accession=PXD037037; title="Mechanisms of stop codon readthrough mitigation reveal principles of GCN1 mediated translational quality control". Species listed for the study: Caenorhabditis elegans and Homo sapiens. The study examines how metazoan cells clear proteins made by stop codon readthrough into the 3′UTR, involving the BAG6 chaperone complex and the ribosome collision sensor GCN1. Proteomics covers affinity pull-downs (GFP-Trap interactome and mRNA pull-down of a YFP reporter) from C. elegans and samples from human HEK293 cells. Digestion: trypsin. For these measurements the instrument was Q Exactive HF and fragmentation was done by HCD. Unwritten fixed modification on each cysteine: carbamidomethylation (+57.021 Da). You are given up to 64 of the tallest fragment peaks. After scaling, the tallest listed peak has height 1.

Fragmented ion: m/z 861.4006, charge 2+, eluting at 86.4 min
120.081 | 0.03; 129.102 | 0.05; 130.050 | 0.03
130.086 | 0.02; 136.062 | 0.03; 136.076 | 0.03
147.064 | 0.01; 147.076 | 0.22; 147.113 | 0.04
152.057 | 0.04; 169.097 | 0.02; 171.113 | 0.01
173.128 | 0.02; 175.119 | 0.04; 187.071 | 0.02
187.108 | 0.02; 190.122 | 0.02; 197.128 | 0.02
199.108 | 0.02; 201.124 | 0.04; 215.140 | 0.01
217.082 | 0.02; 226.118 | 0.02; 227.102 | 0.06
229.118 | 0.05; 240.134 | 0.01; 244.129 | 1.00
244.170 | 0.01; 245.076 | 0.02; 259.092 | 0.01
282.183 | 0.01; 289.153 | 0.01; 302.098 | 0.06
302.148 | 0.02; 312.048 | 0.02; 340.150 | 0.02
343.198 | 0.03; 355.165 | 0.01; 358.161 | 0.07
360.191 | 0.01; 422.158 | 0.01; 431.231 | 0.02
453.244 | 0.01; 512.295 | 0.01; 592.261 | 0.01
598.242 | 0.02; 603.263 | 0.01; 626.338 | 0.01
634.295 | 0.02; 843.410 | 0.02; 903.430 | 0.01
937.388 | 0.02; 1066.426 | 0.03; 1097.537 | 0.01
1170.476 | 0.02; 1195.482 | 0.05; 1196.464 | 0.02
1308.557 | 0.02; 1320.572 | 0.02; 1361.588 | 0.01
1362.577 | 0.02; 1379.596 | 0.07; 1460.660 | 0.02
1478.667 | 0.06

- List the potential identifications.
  {"KDETEGNYEELAVPQ": "99%"}

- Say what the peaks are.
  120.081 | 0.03 ?; 129.102 | 0.05 ?; 130.050 | 0.03 y1-NH3
130.086 | 0.02 ?; 136.062 | 0.03 ?; 136.076 | 0.03 imm Y
147.064 | 0.01 ?; 147.076 | 0.22 y1; 147.113 | 0.04 ?
152.057 | 0.04 ?; 169.097 | 0.02 ?; 171.113 | 0.01 AV internal
173.128 | 0.02 ?; 175.119 | 0.04 ?; 187.071 | 0.02 EG internal
187.108 | 0.02 ?; 190.122 | 0.02 ?; 197.128 | 0.02 VP internal
199.108 | 0.02 ?; 201.124 | 0.04 ?; 215.140 | 0.01 ?
217.082 | 0.02 DE-CO internal; 226.118 | 0.02 b2-H2O; 227.102 | 0.06 b2-NH3
229.118 | 0.05 ?; 240.134 | 0.01 ?; 244.129 | 1.00 b2
244.170 | 0.01 ?; 245.076 | 0.02 DE internal; 259.092 | 0.01 EE internal
282.183 | 0.01 ?; 289.153 | 0.01 ?; 302.098 | 0.06 ?
302.148 | 0.02 ?; 312.048 | 0.02 ?; 340.150 | 0.02 ?
343.198 | 0.03 y3; 355.165 | 0.01 b3-H2O; 358.161 | 0.07 ?
360.191 | 0.01 ?; 422.158 | 0.01 YEE internal; 431.231 | 0.02 ?
453.244 | 0.01 ?; 512.295 | 0.01 ?; 592.261 | 0.01 ?
598.242 | 0.02 b10 2+; 603.263 | 0.01 b5; 626.338 | 0.01 ?
634.295 | 0.02 ?; 843.410 | 0.02 ?; 903.430 | 0.01 ?
937.388 | 0.02 b8; 1066.426 | 0.03 b9; 1097.537 | 0.01 ?
1170.476 | 0.02 ?; 1195.482 | 0.05 b10; 1196.464 | 0.02 ?
1308.557 | 0.02 b11; 1320.572 | 0.02 ?; 1361.588 | 0.01 b12-H2O
1362.577 | 0.02 b12-NH3; 1379.596 | 0.07 b12; 1460.660 | 0.02 b13-H2O
1478.667 | 0.06 b13

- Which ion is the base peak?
  The ion observed at m/z 244.129 is b2. It represents the first 2 residues (KD), charge 1+.

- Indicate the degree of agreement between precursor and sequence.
  Calc. m/z 861.3969, error +4.3 ppm.